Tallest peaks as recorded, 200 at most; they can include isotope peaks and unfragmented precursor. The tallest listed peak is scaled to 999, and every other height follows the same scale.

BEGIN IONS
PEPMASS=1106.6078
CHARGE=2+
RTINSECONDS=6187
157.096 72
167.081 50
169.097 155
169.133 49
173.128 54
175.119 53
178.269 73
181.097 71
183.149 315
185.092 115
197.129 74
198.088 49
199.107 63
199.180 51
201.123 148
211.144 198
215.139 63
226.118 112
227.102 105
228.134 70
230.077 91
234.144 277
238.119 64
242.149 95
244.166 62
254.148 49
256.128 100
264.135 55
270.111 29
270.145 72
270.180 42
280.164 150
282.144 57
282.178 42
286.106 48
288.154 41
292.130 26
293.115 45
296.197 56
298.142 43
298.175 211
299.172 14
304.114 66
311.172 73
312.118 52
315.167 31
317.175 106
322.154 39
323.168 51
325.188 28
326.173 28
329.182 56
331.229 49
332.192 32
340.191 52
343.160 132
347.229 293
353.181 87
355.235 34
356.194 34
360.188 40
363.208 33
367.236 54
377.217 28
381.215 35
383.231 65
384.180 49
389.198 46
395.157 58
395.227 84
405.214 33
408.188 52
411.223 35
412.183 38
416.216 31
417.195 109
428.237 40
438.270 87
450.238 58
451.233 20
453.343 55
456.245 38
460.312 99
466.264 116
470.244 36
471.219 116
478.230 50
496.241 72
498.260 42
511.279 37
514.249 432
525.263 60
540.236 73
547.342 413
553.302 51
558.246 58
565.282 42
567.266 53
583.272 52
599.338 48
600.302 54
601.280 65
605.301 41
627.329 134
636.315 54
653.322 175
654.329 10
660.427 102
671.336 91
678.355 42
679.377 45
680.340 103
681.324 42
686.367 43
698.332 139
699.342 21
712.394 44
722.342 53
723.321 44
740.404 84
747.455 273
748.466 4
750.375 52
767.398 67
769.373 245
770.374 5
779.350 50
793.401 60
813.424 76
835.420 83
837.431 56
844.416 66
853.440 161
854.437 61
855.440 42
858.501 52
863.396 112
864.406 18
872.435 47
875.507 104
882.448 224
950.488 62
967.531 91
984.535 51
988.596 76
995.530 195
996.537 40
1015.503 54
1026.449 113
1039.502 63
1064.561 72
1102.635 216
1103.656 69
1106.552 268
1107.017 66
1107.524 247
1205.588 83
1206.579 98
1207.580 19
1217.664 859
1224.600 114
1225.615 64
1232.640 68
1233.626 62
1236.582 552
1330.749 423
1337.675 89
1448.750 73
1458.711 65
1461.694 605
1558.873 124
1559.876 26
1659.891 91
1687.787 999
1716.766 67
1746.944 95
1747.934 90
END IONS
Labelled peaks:
* 234.144 = y2
* 347.229 = y3
* 460.312 = y4
* 547.342 = y5
* 660.427 = y6
* 747.455 = y7
* 875.507 = y8
* 988.596 = y9
* 1102.635 = y10
* 1217.664 = y11
* 1330.749 = y12
* 1558.873 = y14
* 1659.891 = y15
* 1746.944 = y16
* 169.097 = b2
* 256.128 = b3
* 353.181 = b4
* 466.264 = b5
* 553.302 = b6
* 769.373 = b8
* 882.448 = b9
* 995.530 = b10
* 1224.600 = b12
* 1337.675 = b13
* 858.501 = y8-NH3
* 238.119 = b3-H2O
* 1206.579 = b12-H2O
* 1448.750 = b14-NH3
* 228.134 = a3
* 325.188 = a4
* 438.270 = a5
* 264.135 = int(PSP-H2O)
* 270.145 = int(SIS-H2O)
* 280.164 = int(SPL-H2O)
* 282.144 = int(PSP)
* 288.154 = int(SIS)
* 298.175 = int(SPL)
* 304.114 = int(STD)
* 329.182 = int(IQS)
* 343.160 = int(IN[Deamidated]N)
* 395.227 = int(PSPL)
* 417.195 = int(LSTD)
* 456.245 = int(IIN[Deamidated]N)
* 471.219 = int(N[Deamidated]NIQ)
* 514.249 = int(PLSTD)
* 627.329 = int(PLSTDI)
* 770.374 = b8 isotope
* 996.537 = b10 isotope
* 1207.580 = b12-H2O isotope
* 1559.876 = y14 isotope
* 1747.934 = y16 isotope
Candidate: APSPLSTDIIN[Deamidated]NIQSISILSK
Match probability: 0.95
Molecular formula: C97H166N24O34 | Calculated mass: 2211.1998 Da | Precursor error: +0.6 ppm | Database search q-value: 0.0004 | From protein: Uncharacterized protein (g.29253, A0A1B6FKC2) | Residues: 88-108

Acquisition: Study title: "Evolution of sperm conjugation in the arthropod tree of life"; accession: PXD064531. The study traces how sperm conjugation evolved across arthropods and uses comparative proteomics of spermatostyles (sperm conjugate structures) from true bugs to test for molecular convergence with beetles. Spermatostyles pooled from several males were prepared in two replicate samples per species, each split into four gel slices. Sample conditions: organism: Cuerna striata; material: spermatostyles (pooled from several males); extract: SDS-PAGE gel slice, in-gel tryptic digest; fraction: gel slice 3. Proteolytic enzyme: trypsin. The instrument was Orbitrap Fusion Lumos.